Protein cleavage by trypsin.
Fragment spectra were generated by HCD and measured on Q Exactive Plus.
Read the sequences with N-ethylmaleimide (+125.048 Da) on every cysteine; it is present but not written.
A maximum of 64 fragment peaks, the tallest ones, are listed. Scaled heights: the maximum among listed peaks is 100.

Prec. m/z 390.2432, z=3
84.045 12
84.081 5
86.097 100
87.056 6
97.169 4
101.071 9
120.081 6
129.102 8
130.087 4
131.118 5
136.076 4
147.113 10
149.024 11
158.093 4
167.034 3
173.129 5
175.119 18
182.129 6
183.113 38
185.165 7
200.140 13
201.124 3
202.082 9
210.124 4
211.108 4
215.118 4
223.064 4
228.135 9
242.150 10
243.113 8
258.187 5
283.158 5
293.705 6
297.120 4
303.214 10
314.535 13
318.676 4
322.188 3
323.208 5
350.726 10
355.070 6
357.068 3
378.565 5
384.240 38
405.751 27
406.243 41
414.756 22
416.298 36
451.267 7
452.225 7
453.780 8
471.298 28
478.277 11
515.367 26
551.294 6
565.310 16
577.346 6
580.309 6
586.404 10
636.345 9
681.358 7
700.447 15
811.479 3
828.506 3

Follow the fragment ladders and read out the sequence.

The precursor appears at m/z 390.2432 with charge 3+; its neutral mass is 1167.708 Da.

y series read C-terminus first; origin at water plus a proton (19.018):
y1 175.119: +156.101 = R
y2 303.214: +128.095 = K
y3 416.298: +113.084 = L/I
y4 515.367: +99.069 = V
y5 586.404: +71.037 = A
y6 700.447: +114.043 = N
y7 828.506: +128.059 = Q
From the last y ion to the intact peptide (MH+): 340.21 = a gap (residues unknown)

So far the sequence reads {340.21}QNAVLKR, with masses in place of the unread parts. L stands for leucine or isoleucine, which have the same mass.

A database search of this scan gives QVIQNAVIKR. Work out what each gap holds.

Gap 340.21 -> QVI (340.211)
Calculated mass 1167.709 Da; observed 1167.708 Da.

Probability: 99%
Peak identities: imm Q-NH3 = 84.045 | imm K-NH3 = 84.081 | imm L/I = 86.097 | imm N = 87.056 | a1 = 101.071 | y1-NH3 = 158.093 | y1 = 175.119 | a2 = 200.140 | b2-H2O = 210.124 | b2-NH3 = 211.108 | b2 = 228.135 | IQ internal = 242.150 | y4++ = 258.187 | y5++ = 293.705 | y2 = 303.214 | y8+++ = 314.535 | b3-H2O = 323.208 | y6++ = 350.726 | precursor-H2O+++ = 384.240 | y7-NH3++ = 406.243 | y7++ = 414.756 | y3 = 416.298 | b4-H2O = 451.267 | y8++ = 471.298 | y4 = 515.367 | b5-H2O = 565.310 | y5 = 586.404 | b6-H2O = 636.345 | y6 = 700.447 | y7-NH3 = 811.479 | y7 = 828.506